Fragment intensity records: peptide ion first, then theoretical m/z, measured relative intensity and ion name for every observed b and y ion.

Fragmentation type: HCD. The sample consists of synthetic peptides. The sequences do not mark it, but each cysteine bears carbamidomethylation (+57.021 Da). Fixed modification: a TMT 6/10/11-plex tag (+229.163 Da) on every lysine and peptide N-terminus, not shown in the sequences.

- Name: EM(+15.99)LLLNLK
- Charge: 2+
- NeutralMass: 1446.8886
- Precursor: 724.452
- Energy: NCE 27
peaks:
(359.213, 73) b1
(376.276, 100) y1
(489.360, 46) y2
(506.248, 22) b2
(603.403, 76) y3
(619.332, 30) b3
(732.416, 52) b4
(829.571, 46) y5
(845.500, 32) b5
(942.655, 19) y6
(959.543, 19) b6
(1072.627, 20) b7
(1089.690, 13) y7
$$$$

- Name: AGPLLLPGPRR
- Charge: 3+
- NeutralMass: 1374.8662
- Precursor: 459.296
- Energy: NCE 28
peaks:
(175.119, 18) y1
(214.640, 1) y3^2
(291.677, 97) y5^2
(301.207, 4) b1
(348.219, 18) y6^2
(358.229, 13) b2
(404.761, 3) y7^2
(428.273, 5) y3
(455.282, 1) b3
(485.294, 9) y4
(509.830, 3) y9^2
(538.340, 6) y10^2
(568.366, 73) b4
(582.347, 100) y5
(601.385, 14) b10^2
(681.450, 93) b5
(695.431, 4) y6
(794.534, 24) b6
(808.515, 1) y7
$$$$

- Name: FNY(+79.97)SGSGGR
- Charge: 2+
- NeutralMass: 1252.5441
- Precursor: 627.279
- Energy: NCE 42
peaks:
(175.119, 100) y1
(232.140, 20) y2
(289.162, 22) y3
(376.194, 20) y4
(377.239, 37) b1
(433.215, 20) y5
(439.164, 6) y8^2
(491.282, 51) b2
(520.247, 20) y6
(734.311, 19) b3
(763.277, 6) y7
(821.343, 12) b4
(877.320, 15) y8
(878.365, 17) b5
(1022.418, 8) b7
$$$$

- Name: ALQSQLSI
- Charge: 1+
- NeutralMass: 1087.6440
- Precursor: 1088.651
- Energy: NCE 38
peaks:
(219.134, 2) y2
(301.207, 100) b1
(414.291, 80) b2
(542.350, 70) b3
(629.382, 39) b4
(757.441, 45) b5
(870.525, 11) b6
(957.557, 4) b7
$$$$

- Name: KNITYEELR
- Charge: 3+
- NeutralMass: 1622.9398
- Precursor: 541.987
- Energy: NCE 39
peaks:
(175.119, 54) y1
(288.203, 100) y2
(294.218, 9) b1^2
(351.239, 30) b2^2
(407.781, 22) b3^2
(417.246, 16) y3
(458.305, 41) b4^2
(539.837, 32) b5^2
(546.288, 6) y4
(587.428, 2) b1
(604.358, 80) b6^2
(668.879, 86) b7^2
(701.471, 3) b2
(709.352, 13) y5
(725.421, 14) b8^2
(810.399, 22) y6
(915.603, 2) b4
(923.483, 5) y7
(1037.526, 9) y8
$$$$

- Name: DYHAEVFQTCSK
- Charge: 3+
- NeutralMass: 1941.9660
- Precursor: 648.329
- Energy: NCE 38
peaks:
(312.173, 2) y3^2
(323.163, 55) b3^2
(345.197, 9) b1
(358.682, 33) b4^2
(376.276, 11) y1
(423.203, 100) b5^2
(463.308, 22) y2
(472.737, 28) b6^2
(508.260, 16) b2
(546.272, 3) b7^2
(610.301, 1) b8^2
(623.338, 22) y3
(645.319, 16) b3
(716.357, 9) b4
(724.386, 29) y4
(845.399, 17) b5
(852.445, 9) y5
(944.468, 7) b6
(999.513, 7) y6
(1091.536, 2) b7
(1098.582, 1) y7
$$$$

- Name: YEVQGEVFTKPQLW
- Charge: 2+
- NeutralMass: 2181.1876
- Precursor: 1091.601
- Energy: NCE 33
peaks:
(393.234, 30) b1
(522.276, 90) b2
(543.293, 18) y4
(621.345, 52) b3
(749.403, 35) b4
(820.458, 100) b10^2
(900.550, 14) y5
(933.014, 58) b12^2
(935.467, 52) b6
(989.556, 38) b13^2
(1001.598, 17) y6
(1034.536, 27) b7
(1148.667, 9) y7
(1181.604, 9) b8
(1282.652, 15) b9
(1433.799, 8) y10
$$$$

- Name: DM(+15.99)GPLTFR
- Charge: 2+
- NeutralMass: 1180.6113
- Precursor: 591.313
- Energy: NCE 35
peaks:
(175.119, 100) y1
(322.187, 23) y2
(345.197, 74) b1
(423.235, 7) y3
(492.233, 5) b2
(536.319, 3) y4
(549.254, 23) b3
(633.372, 11) y5
(690.393, 34) y6
(759.391, 15) b5
(837.429, 11) y7
(860.439, 10) b6
(1007.507, 5) b7
$$$$

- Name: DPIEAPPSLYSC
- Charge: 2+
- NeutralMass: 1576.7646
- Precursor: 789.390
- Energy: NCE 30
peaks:
(179.048, 35) y1
(266.081, 49) y2
(345.197, 13) b1
(429.144, 12) y3
(542.228, 2) y4
(555.334, 9) b3
(684.377, 37) b4
(726.313, 3) y6
(755.414, 100) b5
(823.365, 41) y7
(852.466, 7) b6
(894.403, 4) y8
(1036.551, 8) b8
(1149.635, 18) b9
(1312.699, 12) b10
(1399.731, 2) b11
$$$$

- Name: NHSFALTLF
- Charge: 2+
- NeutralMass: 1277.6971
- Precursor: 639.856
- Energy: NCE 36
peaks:
(166.086, 6) y1
(279.170, 6) y2
(358.190, 43) b4^2
(380.218, 2) y3
(393.708, 100) b5^2
(450.250, 7) b6^2
(481.272, 17) b2
(500.774, 3) b7^2
(557.316, 1) b8^2
(568.304, 21) b3
(715.372, 22) b4
(786.410, 40) b5
(899.494, 13) b6
(1000.541, 2) b7
$$$$

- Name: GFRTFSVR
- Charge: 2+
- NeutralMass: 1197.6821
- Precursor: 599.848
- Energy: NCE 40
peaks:
(175.119, 100) y1
(274.187, 7) y2
(287.192, 9) b1
(346.208, 2) b4^2
(361.219, 4) y3
(434.260, 8) b2
(463.258, 7) b6^2
(508.288, 6) y4
(512.792, 8) b7^2
(590.361, 5) b3
(609.336, 10) y5
(838.477, 3) b5
(925.509, 9) b6
$$$$